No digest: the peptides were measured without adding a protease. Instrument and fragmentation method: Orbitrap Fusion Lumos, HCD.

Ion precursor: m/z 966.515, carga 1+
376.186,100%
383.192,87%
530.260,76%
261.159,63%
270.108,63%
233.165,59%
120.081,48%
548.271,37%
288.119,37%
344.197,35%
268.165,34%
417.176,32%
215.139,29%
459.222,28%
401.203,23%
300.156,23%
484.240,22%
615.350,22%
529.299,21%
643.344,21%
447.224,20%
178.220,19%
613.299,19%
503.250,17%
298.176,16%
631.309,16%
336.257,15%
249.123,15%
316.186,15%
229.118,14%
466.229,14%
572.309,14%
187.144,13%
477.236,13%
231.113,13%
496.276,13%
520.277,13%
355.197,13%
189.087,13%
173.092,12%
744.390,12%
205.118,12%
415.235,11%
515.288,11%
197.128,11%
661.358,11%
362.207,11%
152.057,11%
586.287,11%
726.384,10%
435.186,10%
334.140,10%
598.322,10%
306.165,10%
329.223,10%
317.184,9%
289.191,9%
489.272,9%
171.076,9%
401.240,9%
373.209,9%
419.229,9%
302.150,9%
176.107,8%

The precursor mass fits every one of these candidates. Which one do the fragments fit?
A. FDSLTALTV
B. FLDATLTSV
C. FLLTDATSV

The answer is B, FLDATLTSV.

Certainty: 0.99
Assigned peaks: 205.118 y2, 306.165 y3, 261.159 b2, 376.186 b3, 447.224 b4, 548.271 b5, 661.358 b6, 401.240 y4-18, 530.260 b5-18, 643.344 b6-18, 744.390 b7-18, 233.165 a2, 419.229 a4, 520.277 a5, 270.108 int. DAT-18, 288.119 int. DAT, 298.176 int. TLT-18, 300.156 int. LDA, 316.186 int. TLT, 401.203 int. LDAT, 120.081 imm F